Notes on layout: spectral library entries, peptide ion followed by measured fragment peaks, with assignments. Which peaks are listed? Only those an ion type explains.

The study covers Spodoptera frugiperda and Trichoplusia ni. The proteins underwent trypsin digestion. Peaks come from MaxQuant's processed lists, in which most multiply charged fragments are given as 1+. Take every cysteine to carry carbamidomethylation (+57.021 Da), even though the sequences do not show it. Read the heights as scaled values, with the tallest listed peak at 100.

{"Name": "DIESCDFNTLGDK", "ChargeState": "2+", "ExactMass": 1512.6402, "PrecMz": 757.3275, "ions": {"120.08": [16, "imm. F"], "129.10": [10, "y1-H2O"], "130.09": [5, "y1-NH3"], "133.04": [6, "imm. C(cam)"], "147.11": [12, "y1"], "187.14": [1, "int TL-CO"], "189.09": [2, "int ES-CO"], "197.13": [1, "int TL-H2O"], "198.09": [1, "int NT-H2O"], "199.07": [4, "int ES-H2O"], "201.12": [100, "a2"], "215.14": [2, "int TL"], "216.10": [4, "int NT"], "217.08": [1, "int ES"], "229.12": [24, "b2"], "243.13": [2, "int IE"], "248.07": [2, "int SC"], "276.06": [3, "int CD"], "319.16": [18, "y3"], "329.18": [2, "int NTL"], "358.16": [5, "b3"], "363.10": [3, "int SCD"], "387.19": [2, "int TLGD"], "423.13": [1, "int CDF"], "432.25": [9, "y4"], "478.19": [2, "int DFNT"], "533.29": [9, "y5"], "630.31": [2, "y6-NH3"], "647.34": [8, "y6"], "794.40": [9, "y7"], "892.41": [1, "y8-NH3"], "909.43": [9, "y8"], "1069.46": [5, "y9"], "1156.49": [10, "y10"], "1267.53": [2, "y11-H2O"], "1285.54": [5, "y11"]}}
Confidence: 99%

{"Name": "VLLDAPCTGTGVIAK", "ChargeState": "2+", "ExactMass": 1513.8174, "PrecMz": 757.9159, "ions": {"129.10": [8, "y1-H2O"], "130.09": [4, "y1-NH3"], "133.04": [3, "imm. C(cam)"], "141.10": [4, "int AP-CO"], "147.11": [10, "y1"], "159.08": [2, "int TG"], "169.10": [6, "int AP"], "185.16": [84, "a2"], "187.07": [5, "int DA"], "199.18": [9, "int LL-CO"], "200.14": [2, "y2-H2O"], "201.12": [4, "y2-NH3"], "213.16": [81, "b2"], "216.10": [9, "int GTG"], "218.15": [15, "y2"], "227.18": [8, "int LL"], "229.12": [20, "int LD"], "230.10": [6, "int PC-CO"], "258.09": [16, "int PC"], "300.15": [18, "int LDA"], "326.24": [4, "b3"], "331.23": [12, "y3"], "342.20": [21, "int LLD"], "359.14": [7, "int PCT"], "371.23": [6, "int TGVI"], "413.24": [9, "int LLDA"], "416.16": [3, "int PCTG"], "430.30": [2, "y4"], "441.27": [7, "b4"], "487.32": [10, "y5"], "517.21": [4, "int PCTGT"], "574.23": [4, "int PCTGTG"], "588.37": [5, "y6"], "645.39": [12, "y7"], "728.43": [2, "y8-H2O"], "746.44": [16, "y8"], "906.47": [13, "y9"], "985.51": [7, "y10-H2O"], "1003.52": [100, "y10"], "1074.56": [21, "y11"], "1189.59": [14, "y12"], "1302.67": [8, "y13"]}}
Confidence: 99%

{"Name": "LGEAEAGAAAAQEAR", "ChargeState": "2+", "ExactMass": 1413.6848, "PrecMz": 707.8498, "ions": {"129.07": [2, "int AG"], "143.12": [5, "a2"], "158.09": [3, "y1-NH3"], "159.08": [3, "int GE-CO"], "171.11": [29, "b2"], "173.09": [6, "int EA-CO"], "175.12": [20, "y1"], "183.08": [7, "int EA-H2O"], "187.07": [21, "int GE"], "200.10": [5, "int AQ"], "201.09": [38, "int EA"], "229.13": [2, "y2-NH3"], "240.10": [3, "int QE-H2O"], "246.16": [22, "y2"], "258.11": [38, "int QE"], "271.14": [5, "int AAQ"], "272.12": [11, "int AEA"], "272.16": [4, "a3"], "300.15": [28, "b3"], "311.13": [5, "int AQE-H2O"], "329.15": [6, "int AQE"], "371.19": [13, "b4"], "375.20": [5, "y3"], "387.15": [7, "int GEAE"], "400.18": [4, "int AAQE"], "472.24": [3, "a5"], "482.23": [3, "b5-H2O"], "500.24": [3, "b5"], "503.26": [7, "y4"], "553.26": [2, "b6-H2O"], "557.27": [2, "y5-NH3"], "574.29": [18, "y5"], "610.28": [2, "b7-H2O"], "645.33": [29, "y6"], "716.37": [43, "y7"], "787.40": [25, "y8"], "827.40": [3, "y9-NH3"], "844.43": [100, "y9"], "897.45": [6, "y10-H2O"], "915.46": [87, "y10"], "1026.50": [5, "y11-H2O"], "1044.51": [43, "y11"], "1115.54": [24, "y12"], "1244.58": [2, "y13"], "1301.61": [5, "y14"]}}
Confidence: 99%

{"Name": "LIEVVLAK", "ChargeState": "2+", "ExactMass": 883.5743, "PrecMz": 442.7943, "ions": {"129.10": [12, "y1-H2O"], "130.09": [6, "y1-NH3"], "147.11": [17, "y1"], "157.13": [1, "int LA-CO"], "171.15": [2, "int VV-CO"], "185.13": [2, "int LA"], "185.16": [3, "int VL-CO"], "199.14": [6, "int VV"], "199.18": [100, "a2"], "200.14": [5, "y2-H2O"], "201.12": [9, "y2-NH3"], "211.11": [3, "int EV-H2O"], "213.16": [6, "int VL"], "215.14": [4, "int IE-CO"], "218.15": [28, "y2"], "227.17": [15, "b2"], "229.12": [27, "int EV"], "243.13": [8, "int IE"], "284.20": [3, "int VLA"], "310.18": [12, "int EVV-H2O"], "312.23": [5, "int VVL"], "328.19": [37, "int EVV"], "331.23": [32, "y3"], "342.20": [10, "int IEV"], "356.22": [3, "b3"], "383.26": [1, "int VVLA"], "413.28": [3, "y4-NH3"], "430.30": [16, "y4"], "455.29": [2, "b4"], "529.37": [12, "y5"], "554.35": [1, "b5"], "640.40": [7, "y6-H2O"], "658.41": [43, "y6"], "771.50": [10, "y7"]}}
Confidence: 99%

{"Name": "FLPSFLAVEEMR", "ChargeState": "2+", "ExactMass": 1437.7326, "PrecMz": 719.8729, "ions": {"120.08": [100, "imm. F"], "143.12": [12, "int AV-CO"], "157.10": [27, "int PS-CO"], "157.13": [3, "int LA-CO"], "158.09": [5, "y1-NH3"], "167.08": [21, "int PS-H2O"], "171.11": [21, "int AV"], "175.12": [24, "y1"], "183.15": [3, "int LP-CO"], "185.09": [34, "int PS"], "185.13": [3, "int LA"], "201.12": [4, "int VE-CO"], "207.11": [3, "int SF-CO"], "211.14": [2, "int LP"], "229.12": [2, "int VE"], "233.16": [64, "a2"], "235.11": [3, "int SF"], "261.16": [19, "b2"], "284.20": [4, "int LAV"], "306.16": [28, "y2"], "314.15": [37, "int PSF-H2O"], "332.16": [35, "int PSF"], "332.20": [3, "int FLA"], "348.19": [3, "int SFL"], "417.25": [12, "a4"], "418.18": [2, "y3-NH3"], "427.24": [3, "b4-H2O"], "435.20": [12, "y3"], "445.24": [11, "b4"], "516.28": [10, "int PSFLA"], "564.24": [17, "y4"], "615.35": [3, "int PSFLAV"], "663.31": [36, "y5"], "716.34": [2, "y6-H2O"], "734.35": [85, "y6"], "829.43": [2, "y7-H2O"], "847.43": [51, "y7"], "994.50": [48, "y8"], "1063.51": [3, "y9-H2O"], "1081.53": [59, "y9"], "1160.57": [3, "y10-H2O"], "1161.56": [3, "y10-NH3"], "1178.59": [90, "y10"]}}
Confidence: 99%

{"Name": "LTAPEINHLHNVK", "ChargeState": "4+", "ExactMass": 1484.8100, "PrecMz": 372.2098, "ions": {"110.07": [73, "imm. H"], "129.10": [100, "y1-H2O"], "130.09": [62, "y1-NH3"], "147.11": [86, "y1"], "187.14": [39, "a2"], "197.13": [44, "b2-H2O"], "215.14": [33, "b2"], "246.18": [17, "y2"], "268.17": [16, "b3-H2O"], "343.20": [12, "y3-NH3"], "360.23": [32, "y3"], "454.23": [17, "int PEIN"], "479.27": [10, "y8-NH3²⁺"], "487.78": [13, "y8²⁺"], "497.28": [63, "y4"], "591.29": [35, "int PEINH"], "610.37": [31, "y5"], "704.37": [12, "int PEINHL"], "747.43": [15, "y6"], "861.47": [35, "y7"], "974.55": [11, "y8"], "1085.58": [31, "y9-H2O"], "1103.60": [29, "y9"], "1183.62": [15, "y10-NH3"], "1200.65": [82, "y10"]}}
Confidence: 99%